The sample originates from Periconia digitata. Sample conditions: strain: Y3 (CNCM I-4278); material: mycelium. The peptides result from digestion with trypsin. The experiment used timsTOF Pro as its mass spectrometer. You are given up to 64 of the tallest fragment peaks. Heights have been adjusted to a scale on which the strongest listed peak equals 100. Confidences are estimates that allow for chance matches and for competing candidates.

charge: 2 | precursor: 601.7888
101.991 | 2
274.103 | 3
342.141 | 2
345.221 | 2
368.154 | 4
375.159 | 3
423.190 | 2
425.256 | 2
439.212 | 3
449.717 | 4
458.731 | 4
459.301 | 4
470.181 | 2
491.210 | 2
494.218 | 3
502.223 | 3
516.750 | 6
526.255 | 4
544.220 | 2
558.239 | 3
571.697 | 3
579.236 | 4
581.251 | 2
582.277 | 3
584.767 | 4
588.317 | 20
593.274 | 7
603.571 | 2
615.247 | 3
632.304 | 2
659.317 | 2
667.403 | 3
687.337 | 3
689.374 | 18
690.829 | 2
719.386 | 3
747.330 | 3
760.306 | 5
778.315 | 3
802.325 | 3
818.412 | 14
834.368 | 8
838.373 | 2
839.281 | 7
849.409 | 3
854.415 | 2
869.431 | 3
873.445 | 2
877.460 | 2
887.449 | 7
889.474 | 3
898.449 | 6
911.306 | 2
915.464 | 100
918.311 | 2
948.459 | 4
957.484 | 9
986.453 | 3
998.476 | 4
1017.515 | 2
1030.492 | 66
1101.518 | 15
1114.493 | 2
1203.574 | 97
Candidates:
  TADPETYLHR - 99%
PTMs: none | Mass error: -8.1 ppm | Bonds covered: 7 of 9 | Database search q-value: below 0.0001 | Protein: RNA helicase (PDIGIT_LOCUS5833, A0A9W4UEF6) | Protein positions: 429-438 | Organism: Periconia digitata | Observed mass: 1201.563 Da | Residues whose order the peaks leave open: L8-R10
Peak assignments:
101.991 | 2 (?)
274.103 | 3 (?)
342.141 | 2 (?)
345.221 | 2 (?)
368.154 | 4 (?)
375.159 | 3 (?)
423.190 | 2 (?)
425.256 | 2 (y3)
439.212 | 3 (?)
449.717 | 4 (y7-NH3^2+)
458.731 | 4 (?)
459.301 | 4 (?)
470.181 | 2 (?)
491.210 | 2 (int(PETY))
494.218 | 3 (?)
502.223 | 3 (?)
516.750 | 6 (?)
526.255 | 4 (?)
544.220 | 2 (?)
558.239 | 3 (?)
571.697 | 3 (?)
579.236 | 4 (?)
581.251 | 2 (?)
582.277 | 3 (?)
584.767 | 4 (?)
588.317 | 20 (y4)
593.274 | 7 (precursor-NH3^2+)
603.571 | 2 (?)
615.247 | 3 (b6)
632.304 | 2 (?)
659.317 | 2 (?)
667.403 | 3 (?)
687.337 | 3 (?)
689.374 | 18 (y5)
690.829 | 2 (?)
719.386 | 3 (?)
747.330 | 3 (?)
760.306 | 5 (b7-H2O)
778.315 | 3 (b7)
802.325 | 3 (?)
818.412 | 14 (y6)
834.368 | 8 (?)
838.373 | 2 (?)
839.281 | 7 (?)
849.409 | 3 (?)
854.415 | 2 (?)
869.431 | 3 (?)
873.445 | 2 (?)
877.460 | 2 (?)
887.449 | 7 (?)
889.474 | 3 (?)
898.449 | 6 (y7-NH3)
911.306 | 2 (?)
915.464 | 100 (y7)
918.311 | 2 (?)
948.459 | 4 (?)
957.484 | 9 (?)
986.453 | 3 (?)
998.476 | 4 (?)
1017.515 | 2 (?)
1030.492 | 66 (y8)
1101.518 | 15 (y9)
1114.493 | 2 (?)
1203.574 | 97 (?)